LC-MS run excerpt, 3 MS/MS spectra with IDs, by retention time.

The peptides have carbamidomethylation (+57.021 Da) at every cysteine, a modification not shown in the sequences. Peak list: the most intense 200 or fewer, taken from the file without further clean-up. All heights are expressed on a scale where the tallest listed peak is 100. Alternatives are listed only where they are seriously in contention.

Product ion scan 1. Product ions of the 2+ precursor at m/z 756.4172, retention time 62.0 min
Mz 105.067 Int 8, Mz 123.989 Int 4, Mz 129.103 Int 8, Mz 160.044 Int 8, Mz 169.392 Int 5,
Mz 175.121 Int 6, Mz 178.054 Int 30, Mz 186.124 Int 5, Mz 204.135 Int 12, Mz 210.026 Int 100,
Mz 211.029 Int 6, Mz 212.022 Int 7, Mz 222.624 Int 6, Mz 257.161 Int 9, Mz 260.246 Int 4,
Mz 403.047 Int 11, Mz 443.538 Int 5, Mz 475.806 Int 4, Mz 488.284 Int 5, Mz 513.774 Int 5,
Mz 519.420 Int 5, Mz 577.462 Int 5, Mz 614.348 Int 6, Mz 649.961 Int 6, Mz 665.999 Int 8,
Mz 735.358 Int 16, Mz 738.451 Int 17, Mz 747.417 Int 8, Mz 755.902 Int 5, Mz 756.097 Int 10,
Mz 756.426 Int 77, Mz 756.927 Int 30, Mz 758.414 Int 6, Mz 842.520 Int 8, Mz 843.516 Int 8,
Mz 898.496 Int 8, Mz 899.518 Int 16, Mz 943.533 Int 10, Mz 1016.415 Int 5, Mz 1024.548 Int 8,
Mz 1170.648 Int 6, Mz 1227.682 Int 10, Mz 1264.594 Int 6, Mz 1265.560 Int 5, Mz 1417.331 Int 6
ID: GGGIGGGIGKGGGVGGGIGK [0.90]
PTMs: none
Monoisotopic mass: 1510.8216 Da
Matched intensity: 15%
Species: Arabidopsis thaliana
Ion assignments:
204.135  y2
943.533  y12
1227.682  y16
747.417  prec-H2O 2+
129.103  y1-H2O
1024.548  b14
758.414  y10
614.348  y16 2+
1170.648  y15
186.124  y2-H2O
488.284  y6

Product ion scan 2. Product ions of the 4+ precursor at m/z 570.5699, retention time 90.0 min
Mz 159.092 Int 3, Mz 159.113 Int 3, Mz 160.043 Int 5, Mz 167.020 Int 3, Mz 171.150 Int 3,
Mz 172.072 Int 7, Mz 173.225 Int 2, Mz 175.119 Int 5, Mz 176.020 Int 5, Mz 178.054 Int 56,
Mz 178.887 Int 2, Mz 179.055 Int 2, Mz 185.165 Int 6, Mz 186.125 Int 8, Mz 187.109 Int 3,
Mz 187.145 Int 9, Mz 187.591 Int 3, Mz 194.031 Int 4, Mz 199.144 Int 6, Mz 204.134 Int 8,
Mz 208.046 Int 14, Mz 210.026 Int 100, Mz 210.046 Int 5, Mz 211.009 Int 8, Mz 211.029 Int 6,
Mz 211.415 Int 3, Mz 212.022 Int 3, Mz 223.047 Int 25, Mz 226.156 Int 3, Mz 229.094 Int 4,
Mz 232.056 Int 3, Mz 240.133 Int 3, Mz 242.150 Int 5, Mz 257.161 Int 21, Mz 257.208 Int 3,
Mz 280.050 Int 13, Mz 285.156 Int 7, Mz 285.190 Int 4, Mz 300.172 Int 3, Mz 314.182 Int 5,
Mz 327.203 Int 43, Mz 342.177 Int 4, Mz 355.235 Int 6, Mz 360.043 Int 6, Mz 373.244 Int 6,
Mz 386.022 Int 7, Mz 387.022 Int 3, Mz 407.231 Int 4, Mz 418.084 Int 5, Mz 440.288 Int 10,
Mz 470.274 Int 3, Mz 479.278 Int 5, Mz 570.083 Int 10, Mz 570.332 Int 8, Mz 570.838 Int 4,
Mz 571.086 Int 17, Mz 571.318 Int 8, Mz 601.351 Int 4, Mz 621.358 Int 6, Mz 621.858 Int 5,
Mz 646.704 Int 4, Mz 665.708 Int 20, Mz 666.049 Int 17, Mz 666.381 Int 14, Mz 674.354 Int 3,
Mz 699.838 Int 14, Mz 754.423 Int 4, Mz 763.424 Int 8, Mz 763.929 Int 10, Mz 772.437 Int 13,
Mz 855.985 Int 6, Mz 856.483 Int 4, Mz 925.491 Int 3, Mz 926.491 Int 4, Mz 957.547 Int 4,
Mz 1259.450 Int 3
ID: GGGIGGGIGKGGGIGGGIGKGGGIGGGIGK [0.90]
PTMs: none
Monoisotopic mass: 2278.2506 Da
Matched intensity: 24%
Species: Arabidopsis thaliana
Ion assignments:
257.161  a4
665.708  y26 3+
772.437  y10
763.929  y20 2+ 13C
186.125  y2-H2O
763.424  y20 2+
204.134  y2
172.072  b3
285.156  b4
621.358  y16 2+
855.985  y22 2+
314.182  a5
621.858  y16 2+ 13C
479.278  y12 2+
856.483  y22 2+ 13C
754.423  b10
342.177  b5
646.704  y25 3+
957.547  y12
926.491  b13 13C
159.113  y3 2+
925.491  b13
187.109  y2-NH3

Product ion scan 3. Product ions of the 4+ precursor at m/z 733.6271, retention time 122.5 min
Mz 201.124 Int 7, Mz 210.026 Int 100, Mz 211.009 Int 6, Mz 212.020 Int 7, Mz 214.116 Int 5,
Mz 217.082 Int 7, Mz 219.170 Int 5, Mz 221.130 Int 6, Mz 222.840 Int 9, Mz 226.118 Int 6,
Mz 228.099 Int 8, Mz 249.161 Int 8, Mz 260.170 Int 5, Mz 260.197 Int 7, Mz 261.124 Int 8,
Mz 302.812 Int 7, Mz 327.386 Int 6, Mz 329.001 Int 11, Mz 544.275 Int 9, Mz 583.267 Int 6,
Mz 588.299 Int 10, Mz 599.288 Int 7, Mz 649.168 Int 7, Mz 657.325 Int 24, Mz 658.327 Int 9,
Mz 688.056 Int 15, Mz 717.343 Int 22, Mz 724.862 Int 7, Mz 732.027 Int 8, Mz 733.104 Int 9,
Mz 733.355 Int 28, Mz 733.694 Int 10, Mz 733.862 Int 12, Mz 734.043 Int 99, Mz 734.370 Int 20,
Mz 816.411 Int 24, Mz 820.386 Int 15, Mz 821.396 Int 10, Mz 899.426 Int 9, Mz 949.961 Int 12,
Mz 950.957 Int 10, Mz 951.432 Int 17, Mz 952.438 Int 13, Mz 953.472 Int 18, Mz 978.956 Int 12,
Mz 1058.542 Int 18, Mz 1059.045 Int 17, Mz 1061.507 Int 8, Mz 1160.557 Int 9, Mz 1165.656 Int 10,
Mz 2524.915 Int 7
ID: SGKSDLEVPIAIRPTSETVMYPYYSK [0.90]
PTMs: none
Monoisotopic mass: 2930.4736 Da
Matched intensity: 27%
Ion assignments:
657.325  y5
816.411  b8
717.343  b7
953.472  y16 2+
1058.542  y18 2+
1059.045  y18 2+ 13C
951.432  y7
820.386  y6
952.438  y7 13C
821.396  y6 13C
588.299  b6
658.327  y5 13C

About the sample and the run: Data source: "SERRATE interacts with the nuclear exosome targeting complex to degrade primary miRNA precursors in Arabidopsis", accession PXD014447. Sample organism: Arabidopsis thaliana. The peptides result from digestion with trypsin. Acquisition was done on Q Exactive.